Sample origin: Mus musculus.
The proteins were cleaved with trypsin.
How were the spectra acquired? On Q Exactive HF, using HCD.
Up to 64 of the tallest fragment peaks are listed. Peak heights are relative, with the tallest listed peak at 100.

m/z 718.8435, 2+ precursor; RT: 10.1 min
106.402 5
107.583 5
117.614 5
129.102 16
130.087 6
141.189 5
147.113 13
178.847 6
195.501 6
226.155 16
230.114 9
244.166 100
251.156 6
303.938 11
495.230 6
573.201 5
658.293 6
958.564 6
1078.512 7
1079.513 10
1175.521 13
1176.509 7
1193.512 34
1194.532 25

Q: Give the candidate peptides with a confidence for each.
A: TQQHYYEKDPK (confidence 99%)

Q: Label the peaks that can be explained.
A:
| m/z | ion |
|---|---|
| 129.102 | y(1)-H2O |
| 130.087 | y(1)-NH3 |
| 147.113 | y(1) |
| 226.155 | y(2)-H2O |
| 230.114 | b(2) |
| 244.166 | y(2) |
| 495.230 | b(4) |
| 658.293 | b(5) |
| 1079.513 | y(8) |
| 1175.521 | b(9)-H2O |
| 1176.509 | b(9)-NH3 |
| 1193.512 | b(9) |

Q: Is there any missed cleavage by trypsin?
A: Yes, 1; the enzyme did not cut after K8.

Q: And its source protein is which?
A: Glycogen phosphorylase, muscle form (Pygm, Q9WUB3), residues 71 to 81 (other genes whose proteins hold it: 1).

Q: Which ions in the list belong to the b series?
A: b2, b4, b5 and b9.

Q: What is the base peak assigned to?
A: m/z 244.166 is y(2): the last 2 residues (PK), charge 1+.